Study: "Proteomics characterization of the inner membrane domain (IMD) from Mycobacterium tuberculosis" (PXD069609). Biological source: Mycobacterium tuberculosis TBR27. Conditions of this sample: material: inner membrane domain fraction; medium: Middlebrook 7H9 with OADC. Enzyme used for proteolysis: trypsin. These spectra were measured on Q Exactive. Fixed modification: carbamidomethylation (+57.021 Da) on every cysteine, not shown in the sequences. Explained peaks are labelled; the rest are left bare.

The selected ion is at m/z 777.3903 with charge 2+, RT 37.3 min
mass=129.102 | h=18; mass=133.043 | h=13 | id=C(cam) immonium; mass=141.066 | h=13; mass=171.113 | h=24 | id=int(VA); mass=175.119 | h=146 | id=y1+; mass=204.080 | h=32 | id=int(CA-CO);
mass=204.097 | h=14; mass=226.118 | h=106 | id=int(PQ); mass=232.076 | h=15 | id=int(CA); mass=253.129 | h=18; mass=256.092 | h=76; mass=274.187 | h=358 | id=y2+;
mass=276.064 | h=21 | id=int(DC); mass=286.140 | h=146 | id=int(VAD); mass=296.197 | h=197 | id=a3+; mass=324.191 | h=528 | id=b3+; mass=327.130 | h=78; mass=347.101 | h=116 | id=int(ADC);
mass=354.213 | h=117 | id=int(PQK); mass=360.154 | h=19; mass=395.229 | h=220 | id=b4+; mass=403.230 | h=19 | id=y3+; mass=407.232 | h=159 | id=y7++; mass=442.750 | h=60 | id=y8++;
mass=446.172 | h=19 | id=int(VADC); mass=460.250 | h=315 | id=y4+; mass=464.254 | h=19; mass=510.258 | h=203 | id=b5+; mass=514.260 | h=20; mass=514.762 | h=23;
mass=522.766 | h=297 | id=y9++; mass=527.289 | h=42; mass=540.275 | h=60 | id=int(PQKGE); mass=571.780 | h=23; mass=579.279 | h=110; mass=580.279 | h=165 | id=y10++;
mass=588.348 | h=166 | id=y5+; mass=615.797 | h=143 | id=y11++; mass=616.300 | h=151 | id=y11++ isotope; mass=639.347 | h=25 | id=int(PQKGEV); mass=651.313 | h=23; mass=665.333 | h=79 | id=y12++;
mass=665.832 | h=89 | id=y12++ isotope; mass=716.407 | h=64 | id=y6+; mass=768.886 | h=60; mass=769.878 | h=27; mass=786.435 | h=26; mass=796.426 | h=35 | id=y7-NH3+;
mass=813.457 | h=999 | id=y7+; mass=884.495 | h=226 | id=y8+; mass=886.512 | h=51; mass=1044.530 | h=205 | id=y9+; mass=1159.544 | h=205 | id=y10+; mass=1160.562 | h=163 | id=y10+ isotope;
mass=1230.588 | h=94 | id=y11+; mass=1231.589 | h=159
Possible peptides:
1. [Gln->pyro-Glu]-QLVADCAPQKGEVR [0.99]
Formula: C65H108N20O22S | Calculated monoisotopic mass: 1552.7668 Da | Cleavages seen: 12 of 13 | Source protein: NAD-dependent epimerase/dehydratase family protein (strE, A0A045IR32) | Measured neutral mass: 1552.766 Da | Order taken from the database: Q1-L2